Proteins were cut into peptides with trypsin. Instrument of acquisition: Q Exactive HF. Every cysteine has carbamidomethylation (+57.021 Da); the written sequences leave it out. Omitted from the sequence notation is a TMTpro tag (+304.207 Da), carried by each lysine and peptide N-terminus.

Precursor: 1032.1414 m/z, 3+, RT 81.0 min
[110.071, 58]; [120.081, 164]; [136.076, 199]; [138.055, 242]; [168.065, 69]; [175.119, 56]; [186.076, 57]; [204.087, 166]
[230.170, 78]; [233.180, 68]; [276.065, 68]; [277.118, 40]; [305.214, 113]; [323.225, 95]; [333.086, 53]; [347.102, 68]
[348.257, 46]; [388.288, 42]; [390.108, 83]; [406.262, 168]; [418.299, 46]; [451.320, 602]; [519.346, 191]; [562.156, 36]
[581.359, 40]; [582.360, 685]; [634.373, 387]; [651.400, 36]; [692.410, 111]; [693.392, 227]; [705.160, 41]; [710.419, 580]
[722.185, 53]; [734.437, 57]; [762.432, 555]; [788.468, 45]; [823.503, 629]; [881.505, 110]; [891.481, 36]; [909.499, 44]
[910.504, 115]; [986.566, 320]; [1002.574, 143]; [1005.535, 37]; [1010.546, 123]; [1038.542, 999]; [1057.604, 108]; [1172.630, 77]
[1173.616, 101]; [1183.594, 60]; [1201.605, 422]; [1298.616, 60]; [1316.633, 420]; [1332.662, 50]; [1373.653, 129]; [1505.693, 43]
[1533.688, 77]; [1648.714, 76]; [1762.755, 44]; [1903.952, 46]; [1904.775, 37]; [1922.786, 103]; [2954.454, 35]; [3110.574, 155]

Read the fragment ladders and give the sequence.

At charge 3+, a precursor m/z of 1032.1414 gives a neutral mass of 3093.402 Da.

y ladder as read from the C-terminus, with water plus a proton (19.018) as the base:
y1 451.320: +432.302 = K(+304.21)
y2 582.360: +131.040 = M
y3 710.419: +128.059 = Q
y4 823.503: +113.084 = L/I
y5 986.566: +163.063 = Y
y6 1057.604: +71.038 = A
y7 1172.630: +115.026 = D
y8 1332.662: +160.032 = C(+57.02)
Interval from the last y ion to the full peptide (MH+): 1761.75 = an unread stretch

Beginning at a proton (1.007), read the b ions from the N-terminus:
b1 406.262: +405.255 = T with the terminal +304.21
b2 519.346: +113.084 = L/I
b3 634.373: +115.027 = D
b4 762.432: +128.059 = Q
b5 909.499: +147.067 = F
b6 1038.542: +129.043 = E
b7 1201.605: +163.063 = Y
b8 1316.633: +115.028 = D
b9 1373.653: +57.020 = G
b10 1533.688: +160.035 = C(+57.02)
b11 1648.714: +115.026 = D
b12 1762.755: +114.041 = N
b13 1922.786: +160.031 = C(+57.02)

Matched to TIDQFEYDGCDNCDAYLQMK, 3093.402 Da calc. The mass differences alone cannot distinguish L from I.

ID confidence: 0.99
Ion assignments: 120.081: imm F; 136.076: imm Y; 276.065: int(CD); 277.118: int(FE); 305.214: intact tag; 333.086: int(DGC); 347.102: int(CDA); 390.108: int(CDN); 406.262: b1; 451.320: y1; 519.346: b2; 582.360: y2; 634.373: b3; 692.410: y3-18; 693.392: y3-17; 710.419: y3; 734.437: a4; 762.432: b4; 823.503: y4; 881.505: a5; 891.481: b5-18; 909.499: b5; 986.566: y5; 1010.546: a6; 1038.542: b6; 1057.604: y6; 1172.630: y7; 1173.616: a7; 1183.594: b7-18; 1201.605: b7; 1298.616: b8-18; 1316.633: b8; 1332.662: y8; 1373.653: b9; 1505.693: a10; 1533.688: b10; 1648.714: b11; 1762.755: b12; 1904.775: b13-18; 1922.786: b13